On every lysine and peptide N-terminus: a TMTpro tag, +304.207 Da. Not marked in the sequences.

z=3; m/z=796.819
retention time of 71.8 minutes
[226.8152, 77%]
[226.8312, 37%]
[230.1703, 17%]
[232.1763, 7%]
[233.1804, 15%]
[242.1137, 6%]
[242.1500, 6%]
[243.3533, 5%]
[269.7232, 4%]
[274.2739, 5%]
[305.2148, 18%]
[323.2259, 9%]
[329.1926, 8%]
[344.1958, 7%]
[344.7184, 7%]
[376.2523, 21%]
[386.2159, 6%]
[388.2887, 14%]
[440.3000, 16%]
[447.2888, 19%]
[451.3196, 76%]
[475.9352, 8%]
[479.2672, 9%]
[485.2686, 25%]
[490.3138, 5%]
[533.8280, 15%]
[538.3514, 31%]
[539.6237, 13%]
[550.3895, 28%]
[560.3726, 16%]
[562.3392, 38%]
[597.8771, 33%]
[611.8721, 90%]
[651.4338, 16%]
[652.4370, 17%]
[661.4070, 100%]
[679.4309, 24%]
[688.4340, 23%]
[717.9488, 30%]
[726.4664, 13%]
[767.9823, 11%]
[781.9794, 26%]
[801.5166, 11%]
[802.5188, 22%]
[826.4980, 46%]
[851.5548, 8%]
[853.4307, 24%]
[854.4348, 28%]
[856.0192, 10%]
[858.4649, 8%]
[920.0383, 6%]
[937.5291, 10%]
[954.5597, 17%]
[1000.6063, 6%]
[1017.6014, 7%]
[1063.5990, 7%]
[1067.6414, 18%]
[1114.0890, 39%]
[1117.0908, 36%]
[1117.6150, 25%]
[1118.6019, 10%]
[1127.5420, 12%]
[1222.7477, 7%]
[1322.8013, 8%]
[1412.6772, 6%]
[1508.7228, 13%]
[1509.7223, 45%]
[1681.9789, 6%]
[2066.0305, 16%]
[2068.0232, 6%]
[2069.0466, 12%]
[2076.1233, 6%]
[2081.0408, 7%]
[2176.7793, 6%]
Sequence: KNAGSGVVLQFEVK
Estimated confidence: very high
Also possible: n/a
Theoretical neutral mass: 2387.4358 Da | Cleavages seen: 11 of 13 | From protein: Putative regulatory protein (Bd2879, Q6MJA2) | Position in protein: 300-313 | Residues the ladder does not order: K1-N2, A3-G4
Ion assignments:
661.4070	b8 2+
611.8721	b7 2+
451.3196	y1
826.4980	y4
562.3392	b6 2+
717.9488	b9 2+
550.3895	y2
781.9794	b10 2+
679.4309	y3
1067.6414	y6
305.2148	intact tag
954.5597	y5
533.8280	b5 2+
937.5291	y5-NH3
1322.8013	y9
851.5548	b2
1222.7477	b7
920.0383	b12 2+
490.3138	b4 2+

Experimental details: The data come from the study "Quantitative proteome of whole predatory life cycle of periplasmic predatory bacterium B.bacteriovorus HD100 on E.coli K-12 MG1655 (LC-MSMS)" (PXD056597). This sample is of Bdellovibrio bacteriovorus HD100 origin. Sample conditions: strain: HD100 and K-12 MG1655; material: cell pellet; genotype: wild type; medium: Ca/HEPES buffer. The enzyme used for digestion was trypsin. Measured on Orbitrap Fusion Lumos.